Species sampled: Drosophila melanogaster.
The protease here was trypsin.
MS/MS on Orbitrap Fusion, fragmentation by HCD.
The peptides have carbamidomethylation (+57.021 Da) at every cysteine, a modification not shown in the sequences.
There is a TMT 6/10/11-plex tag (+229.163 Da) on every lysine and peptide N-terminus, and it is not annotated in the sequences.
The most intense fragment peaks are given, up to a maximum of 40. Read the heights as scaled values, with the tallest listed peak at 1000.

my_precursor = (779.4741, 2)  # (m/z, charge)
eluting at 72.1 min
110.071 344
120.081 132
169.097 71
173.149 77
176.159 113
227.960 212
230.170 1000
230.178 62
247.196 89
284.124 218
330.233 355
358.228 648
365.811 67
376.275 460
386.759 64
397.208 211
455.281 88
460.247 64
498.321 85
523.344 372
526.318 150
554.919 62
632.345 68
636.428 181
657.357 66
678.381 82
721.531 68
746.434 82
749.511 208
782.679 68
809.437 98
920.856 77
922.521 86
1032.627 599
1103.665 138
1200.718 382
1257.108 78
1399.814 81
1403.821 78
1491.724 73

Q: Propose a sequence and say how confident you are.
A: QPAPGELLFK (confidence 99%)

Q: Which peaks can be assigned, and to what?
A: [(230.17, "cleaved tag"), (358.23, "b1"), (1032.63, "y7"), (376.28, "y1"), (1200.72, "y9"), (523.34, "y2"), (330.23, "a1"), (284.12, "int. PGE"), (397.21, "int. PGEL"), (749.51, "y4"), (636.43, "y3"), (526.32, "b3"), (1103.67, "y8"), (120.08, "imm F"), (809.44, "b6"), (455.28, "b2"), (922.52, "b7"), (498.32, "a3"), (169.10, "int. PA"), (657.36, "int. PGELLF")]

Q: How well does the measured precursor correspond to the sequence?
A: Calc. m/z 779.4739, error +0.3 ppm.

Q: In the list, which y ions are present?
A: y1, y2, y3, y4, y7, y8 and y9.

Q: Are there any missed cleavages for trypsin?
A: There are none.